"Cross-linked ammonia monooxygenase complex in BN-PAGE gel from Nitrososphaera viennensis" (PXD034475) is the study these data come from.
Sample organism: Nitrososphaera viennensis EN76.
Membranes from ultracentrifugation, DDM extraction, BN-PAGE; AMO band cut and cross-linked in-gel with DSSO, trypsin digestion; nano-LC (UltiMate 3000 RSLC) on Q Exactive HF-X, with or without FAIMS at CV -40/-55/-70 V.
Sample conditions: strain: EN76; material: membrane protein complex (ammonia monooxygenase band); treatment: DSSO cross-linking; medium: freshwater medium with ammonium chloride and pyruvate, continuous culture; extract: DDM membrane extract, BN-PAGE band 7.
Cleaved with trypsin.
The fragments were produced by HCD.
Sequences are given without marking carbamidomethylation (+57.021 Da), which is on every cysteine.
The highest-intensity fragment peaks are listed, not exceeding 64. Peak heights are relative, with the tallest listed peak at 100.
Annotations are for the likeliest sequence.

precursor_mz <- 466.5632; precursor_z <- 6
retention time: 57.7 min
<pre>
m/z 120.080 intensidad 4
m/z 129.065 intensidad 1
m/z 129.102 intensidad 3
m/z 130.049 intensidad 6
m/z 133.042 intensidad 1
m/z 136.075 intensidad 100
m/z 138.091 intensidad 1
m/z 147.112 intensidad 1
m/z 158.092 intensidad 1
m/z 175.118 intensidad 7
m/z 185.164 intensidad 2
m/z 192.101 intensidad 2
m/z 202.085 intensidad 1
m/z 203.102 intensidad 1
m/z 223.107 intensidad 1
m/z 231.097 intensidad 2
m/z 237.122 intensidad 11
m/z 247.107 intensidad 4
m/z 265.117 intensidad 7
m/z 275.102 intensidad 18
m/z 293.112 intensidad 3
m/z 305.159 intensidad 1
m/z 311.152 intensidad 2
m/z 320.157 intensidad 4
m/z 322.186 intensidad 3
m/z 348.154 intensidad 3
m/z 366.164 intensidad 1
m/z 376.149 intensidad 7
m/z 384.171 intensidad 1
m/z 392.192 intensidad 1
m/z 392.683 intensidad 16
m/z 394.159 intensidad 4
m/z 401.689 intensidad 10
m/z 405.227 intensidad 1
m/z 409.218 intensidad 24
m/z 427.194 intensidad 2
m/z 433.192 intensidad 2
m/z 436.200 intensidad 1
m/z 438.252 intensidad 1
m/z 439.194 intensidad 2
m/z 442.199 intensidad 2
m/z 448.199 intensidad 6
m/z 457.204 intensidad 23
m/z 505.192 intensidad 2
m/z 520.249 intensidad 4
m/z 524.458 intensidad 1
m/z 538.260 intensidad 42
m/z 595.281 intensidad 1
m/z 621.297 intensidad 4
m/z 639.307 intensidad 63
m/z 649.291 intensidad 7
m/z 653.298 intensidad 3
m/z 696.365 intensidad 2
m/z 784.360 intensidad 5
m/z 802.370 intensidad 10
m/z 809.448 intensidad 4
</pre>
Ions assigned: {"147.11": "y1", "809.45": "b7", "405.23": "b7 2+", "129.10": "y1-H2O", "185.16": "a2", "120.08": "imm(F)", "133.04": "imm(C(cam))"}
Candidate: LVRPEVDVM(+15.99)CTAFHDNEETFLKK - 0.60
Observed mass: 2793.336 Da